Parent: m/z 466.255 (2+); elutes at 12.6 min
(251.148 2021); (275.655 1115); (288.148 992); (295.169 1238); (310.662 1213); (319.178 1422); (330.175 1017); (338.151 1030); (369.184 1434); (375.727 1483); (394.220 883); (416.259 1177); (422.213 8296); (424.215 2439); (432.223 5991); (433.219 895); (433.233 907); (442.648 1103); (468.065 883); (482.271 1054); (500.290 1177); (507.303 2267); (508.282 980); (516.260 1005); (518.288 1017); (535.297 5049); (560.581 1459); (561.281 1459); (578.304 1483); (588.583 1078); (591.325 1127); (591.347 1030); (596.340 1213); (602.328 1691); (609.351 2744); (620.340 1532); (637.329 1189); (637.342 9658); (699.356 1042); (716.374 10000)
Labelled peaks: 295.169 [y2], 310.662 [b6-NH3^2], 319.178 [b6^2], 330.175 [b3], 369.184 [b4-H2O], 422.213 [int. NGIH], 432.223 [y3], 482.271 [b5-H2O], 500.290 [b5], 602.328 [y5], 609.351 [a6], 637.342 [b6], 699.356 [y6-NH3], 716.374 [y6]
Suggested sequence: SKNGIHLY (0.95)
PTMs: none
Calculated mass: 930.4923 Da
Cleavages seen: 4 of 7
Measured neutral mass: 930.495 Da
Order not shown by the fragments: S1-K2, G4-I5, L7-Y8

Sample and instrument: The sample comes from Mus musculus. Conditions of this sample: material: kidney; extract: endogenous peptide extract. Sample preparation did not include digestion with a protease. Acquired on timsTOF HT.